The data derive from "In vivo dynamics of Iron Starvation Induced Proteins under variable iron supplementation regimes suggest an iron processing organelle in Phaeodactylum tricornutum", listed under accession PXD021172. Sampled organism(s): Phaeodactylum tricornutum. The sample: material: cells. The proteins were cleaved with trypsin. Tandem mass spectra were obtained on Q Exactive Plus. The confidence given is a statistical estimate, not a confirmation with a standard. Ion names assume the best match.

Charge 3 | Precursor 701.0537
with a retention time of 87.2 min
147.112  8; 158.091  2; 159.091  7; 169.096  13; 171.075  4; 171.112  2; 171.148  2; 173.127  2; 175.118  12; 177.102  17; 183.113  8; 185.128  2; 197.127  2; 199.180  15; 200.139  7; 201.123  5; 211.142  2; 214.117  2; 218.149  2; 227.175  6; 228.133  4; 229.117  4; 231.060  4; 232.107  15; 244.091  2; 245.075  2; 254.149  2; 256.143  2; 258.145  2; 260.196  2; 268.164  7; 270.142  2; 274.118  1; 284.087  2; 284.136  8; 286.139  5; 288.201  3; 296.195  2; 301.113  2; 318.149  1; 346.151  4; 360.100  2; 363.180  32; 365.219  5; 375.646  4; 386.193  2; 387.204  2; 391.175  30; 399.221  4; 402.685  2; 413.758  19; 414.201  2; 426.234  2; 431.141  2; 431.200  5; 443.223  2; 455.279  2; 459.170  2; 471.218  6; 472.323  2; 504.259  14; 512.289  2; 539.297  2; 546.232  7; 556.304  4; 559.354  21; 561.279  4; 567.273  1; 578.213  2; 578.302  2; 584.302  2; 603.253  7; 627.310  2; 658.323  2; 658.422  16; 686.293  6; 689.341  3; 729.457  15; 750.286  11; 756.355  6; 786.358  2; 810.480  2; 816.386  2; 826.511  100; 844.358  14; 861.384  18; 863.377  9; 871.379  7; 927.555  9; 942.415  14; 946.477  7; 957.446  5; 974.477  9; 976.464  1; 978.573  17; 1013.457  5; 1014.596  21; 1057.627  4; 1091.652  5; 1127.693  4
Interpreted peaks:
| m/z | ion |
|---|---|
| 175.118 | y1 |
| 288.201 | y2 |
| 472.323 | y4 |
| 559.354 | y5 |
| 658.422 | y6 |
| 729.457 | y7 |
| 826.511 | y8 |
| 413.758 | y8++ |
| 927.555 | y9 |
| 1014.596 | y10 |
| 391.175 | b2 |
| 504.259 | b3 |
| 561.279 | b4 |
| 689.341 | b5 |
| 861.384 | b7 |
| 974.477 | b8 |
| 158.091 | y1-NH3 |
| 455.279 | y9-H2O++ |
| 786.358 | b6-H2O |
| 844.358 | b7-NH3 |
| 957.446 | b8-NH3 |
| 177.102 | a1 |
| 363.180 | a2 |
| 946.477 | a8 |
| 169.096 | internal PA |
| 171.112 | internal IG |
| 173.127 | internal LS-CO |
| 183.113 | internal LS-H2O |
| 185.128 | internal AI |
| 199.180 | internal LL-CO |
| 201.123 | internal LS |
| 227.175 | internal LL |
| 244.091 | internal QD |
| 258.145 | internal AVS |
| 268.164 | internal PAV |
| 270.142 | internal TPA |
| 286.139 | internal DGL |
| 301.113 | internal GQD |
| 399.221 | internal DGLL |
| 426.234 | internal PAVSA |
| 159.091 | imm(W) |
Best hit: [Carbamidomethyl]-FWIGQDGLLSTPAVSAIIR
Confidence in the match: 70%
Next best: other, probability 30%
Measured neutral mass: 2100.139 Da